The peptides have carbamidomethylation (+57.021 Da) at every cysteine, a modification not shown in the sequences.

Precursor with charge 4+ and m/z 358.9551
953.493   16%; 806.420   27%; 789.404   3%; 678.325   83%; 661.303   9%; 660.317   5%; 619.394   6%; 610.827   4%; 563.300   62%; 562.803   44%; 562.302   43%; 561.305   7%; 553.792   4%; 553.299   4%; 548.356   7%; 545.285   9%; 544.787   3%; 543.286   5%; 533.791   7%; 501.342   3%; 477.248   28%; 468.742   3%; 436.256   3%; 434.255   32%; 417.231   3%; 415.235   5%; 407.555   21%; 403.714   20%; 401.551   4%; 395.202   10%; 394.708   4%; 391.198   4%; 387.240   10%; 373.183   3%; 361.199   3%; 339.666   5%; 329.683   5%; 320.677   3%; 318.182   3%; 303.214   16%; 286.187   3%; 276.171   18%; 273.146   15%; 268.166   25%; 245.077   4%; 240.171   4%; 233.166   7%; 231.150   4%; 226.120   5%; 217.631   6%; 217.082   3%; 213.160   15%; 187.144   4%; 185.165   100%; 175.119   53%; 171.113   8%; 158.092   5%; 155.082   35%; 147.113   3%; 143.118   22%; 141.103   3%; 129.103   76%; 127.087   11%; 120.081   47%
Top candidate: LVPGLFKDEMKR (likely, 70%) or LVPGLFKN[Deamidated]EMKR (long shot, 20%)
Neutral mass: 1431.791 Da
Explained peaks for the leading candidate: 120.081 -> imm(F), 127.087 -> PG-28 internal, 143.118 -> GL-28 internal, 155.082 -> PG internal, 158.092 -> y1-17, 171.113 -> GL internal, 175.119 -> y1, 185.165 -> a2, 213.160 -> b2, 217.082 -> DE-28 internal, 217.631 -> y3^2, 245.077 -> DE internal, 268.166 -> PGL internal, 273.146 -> y4-18^2, 276.171 -> FK internal, 286.187 -> y2-17, 303.214 -> y2, 318.182 -> GLF internal, 339.666 -> y5^2, 391.198 -> FKD internal, 394.708 -> y6-18^2, 395.202 -> y6-17^2, 403.714 -> y6^2, 407.555 -> y10^3, 415.235 -> PGLF internal, 417.231 -> y3-17, 434.255 -> y3, 477.248 -> y7^2, 533.791 -> y8^2, 545.285 -> y4-18, 553.299 -> y9-18^2, 553.792 -> y9-17^2, 562.302 -> y9^2, 562.803 -> y9^2 M+1, 563.300 -> y4, 610.827 -> y10^2, 660.317 -> y5-18, 661.303 -> y5-17, 678.325 -> y5, 806.420 -> y6, 953.493 -> y7

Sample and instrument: Organism of origin: Homo sapiens. The peptides result from digestion with trypsin. Peptides were fragmented with HCD.